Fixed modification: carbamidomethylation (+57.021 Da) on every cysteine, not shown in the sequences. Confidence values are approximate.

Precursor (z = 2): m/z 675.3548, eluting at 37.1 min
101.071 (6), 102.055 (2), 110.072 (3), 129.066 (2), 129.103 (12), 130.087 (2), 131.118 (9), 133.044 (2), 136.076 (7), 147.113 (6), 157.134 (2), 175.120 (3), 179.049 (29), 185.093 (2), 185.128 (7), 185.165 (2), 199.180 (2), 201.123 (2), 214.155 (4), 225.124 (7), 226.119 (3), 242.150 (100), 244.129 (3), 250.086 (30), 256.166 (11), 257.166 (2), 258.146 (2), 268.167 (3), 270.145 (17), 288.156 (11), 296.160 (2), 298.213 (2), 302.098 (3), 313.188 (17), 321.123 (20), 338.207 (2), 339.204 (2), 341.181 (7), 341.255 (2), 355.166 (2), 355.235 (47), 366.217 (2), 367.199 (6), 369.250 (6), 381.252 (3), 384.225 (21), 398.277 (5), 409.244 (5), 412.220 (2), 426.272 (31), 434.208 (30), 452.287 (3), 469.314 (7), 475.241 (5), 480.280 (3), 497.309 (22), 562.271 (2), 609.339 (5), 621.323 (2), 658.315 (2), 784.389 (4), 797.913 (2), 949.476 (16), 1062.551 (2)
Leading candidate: SSIIPQDPHEVK, 90%
Chemical formula: C59H96N16O20
Calculated monoisotopic mass: 1348.6987 Da
Mass error: -2.7 ppm
Cleavages seen: 4 of 11
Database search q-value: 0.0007
Source protein: DmX-like protein 2 (Dmxl2, Q8BPN8)
Protein positions: 205-216
Organism: Mus musculus
Observed mass: 1348.695 Da
Order not shown by the fragments: S1-I3, P5-D7, P8-V11
What each peak is: 101.071 imm. Q; 102.055 imm. E; 110.072 imm. H; 129.103 y1-H2O; 130.087 y1-NH3; 147.113 y1; 270.145 b3-H2O; 288.156 b3; 475.241 y8^2; 480.280 b5-H2O; 609.339 y5; 949.476 y8; 1062.551 y9

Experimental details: Species: Mus musculus. Sample conditions: material: brain tryptic digest; dose: 100 ng peptide injected. Digestion protease: trypsin. Note that the data were acquired on Q Exactive with HCD fragmentation.